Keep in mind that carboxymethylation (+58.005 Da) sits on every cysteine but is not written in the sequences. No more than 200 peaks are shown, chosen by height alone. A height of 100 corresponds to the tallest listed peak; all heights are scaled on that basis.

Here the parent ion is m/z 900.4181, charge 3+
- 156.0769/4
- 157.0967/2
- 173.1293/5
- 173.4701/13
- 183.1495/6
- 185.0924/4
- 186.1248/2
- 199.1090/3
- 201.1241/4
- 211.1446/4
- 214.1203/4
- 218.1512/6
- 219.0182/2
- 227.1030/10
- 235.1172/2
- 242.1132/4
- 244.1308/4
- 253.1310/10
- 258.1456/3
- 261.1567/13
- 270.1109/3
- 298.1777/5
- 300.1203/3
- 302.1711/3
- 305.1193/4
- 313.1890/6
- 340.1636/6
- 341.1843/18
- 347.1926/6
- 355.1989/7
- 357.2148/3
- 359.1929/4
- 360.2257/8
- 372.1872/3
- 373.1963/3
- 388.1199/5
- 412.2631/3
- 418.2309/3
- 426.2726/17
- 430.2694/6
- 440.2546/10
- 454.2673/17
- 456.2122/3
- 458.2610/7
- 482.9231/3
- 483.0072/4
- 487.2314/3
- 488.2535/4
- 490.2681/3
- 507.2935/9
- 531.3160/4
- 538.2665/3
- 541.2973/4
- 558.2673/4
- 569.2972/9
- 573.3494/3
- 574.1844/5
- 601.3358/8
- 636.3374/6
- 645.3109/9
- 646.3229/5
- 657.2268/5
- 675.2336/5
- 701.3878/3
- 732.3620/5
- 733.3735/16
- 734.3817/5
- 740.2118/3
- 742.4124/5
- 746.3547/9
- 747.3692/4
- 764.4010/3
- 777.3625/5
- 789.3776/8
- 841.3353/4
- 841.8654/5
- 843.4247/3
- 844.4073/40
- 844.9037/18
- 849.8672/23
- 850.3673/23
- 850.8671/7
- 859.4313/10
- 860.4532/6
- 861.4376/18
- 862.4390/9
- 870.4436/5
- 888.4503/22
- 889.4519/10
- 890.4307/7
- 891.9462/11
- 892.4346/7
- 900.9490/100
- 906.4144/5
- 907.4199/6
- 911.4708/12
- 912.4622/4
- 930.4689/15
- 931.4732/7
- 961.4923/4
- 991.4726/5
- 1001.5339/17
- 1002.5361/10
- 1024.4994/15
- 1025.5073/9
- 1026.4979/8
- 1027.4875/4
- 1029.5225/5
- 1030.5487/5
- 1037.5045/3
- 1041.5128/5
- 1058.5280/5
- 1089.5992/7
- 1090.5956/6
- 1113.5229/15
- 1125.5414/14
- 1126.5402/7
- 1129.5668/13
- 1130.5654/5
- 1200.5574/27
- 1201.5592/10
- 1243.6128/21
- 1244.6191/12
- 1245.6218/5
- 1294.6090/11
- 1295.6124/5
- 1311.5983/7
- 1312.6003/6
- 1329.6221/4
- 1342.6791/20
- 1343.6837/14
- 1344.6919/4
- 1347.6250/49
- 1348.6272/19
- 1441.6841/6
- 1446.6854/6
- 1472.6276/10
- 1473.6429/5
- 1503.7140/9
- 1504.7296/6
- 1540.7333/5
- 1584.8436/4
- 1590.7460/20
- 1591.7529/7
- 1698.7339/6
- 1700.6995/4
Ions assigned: 844.4073 -> y8-NH3; 1200.5574 -> y22++; 849.8672 -> y15++; 850.3673 -> y15++ iso1; 888.4503 -> b9; 861.4376 -> y8; 1001.5339 -> b10; 733.3735 -> y7; 1113.5229 -> y20-H2O++; 1024.4994 -> y9; 1125.5414 -> y10; 1294.6090 -> y12-NH3; 889.4519 -> b9 iso1; 1472.6276 -> y13; 1002.5361 -> b10 iso1; 1025.5073 -> y9 iso1; 862.4390 -> y8 iso1; 569.2972 -> b6; 789.3776 -> b8; 1126.5402 -> y10 iso1; 850.8671 -> y15++ iso2; 1311.5983 -> y12; 347.1926 -> y3; 218.1512 -> y2; 860.4532 -> a9; 1312.6003 -> y12 iso1; 1698.7339 -> y15; 1295.6124 -> y12-NH3 iso1; 906.4144 -> y16++; 734.3817 -> y7 iso1; 574.1844 -> internal-PECGE; 732.3620 -> b7; 870.4436 -> b9-H2O; 675.2336 -> internal-PECGET; 1473.6429 -> y13 iso1; 388.1199 -> internal-PEC; 201.1241 -> y2-NH3; 531.3160 -> y5; 185.0924 -> b2; 541.2973 -> a6; 418.2309 -> y4; 843.4247 -> y8-H2O; 300.1203 -> b3; 456.2122 -> b5; 157.0967 -> a2
Potential peptides:
  SPDVGLYGVIPECGETYQSDLAEAK (confident)
Molecular formula: C117H179N27O44S
Theoretical neutral mass: 2698.2320 Da
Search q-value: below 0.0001
Protein: Ras GTPase-activating-like protein IQGAP1 (Iqgap1, Q9JKF1)
Taxon: Mus musculus

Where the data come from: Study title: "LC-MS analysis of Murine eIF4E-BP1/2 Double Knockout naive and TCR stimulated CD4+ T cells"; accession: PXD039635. Sampled organism(s): Mus musculus. Conditions of this sample: material: CD4+ T cells. Protease for the digest: trypsin. Data acquired on Orbitrap Fusion.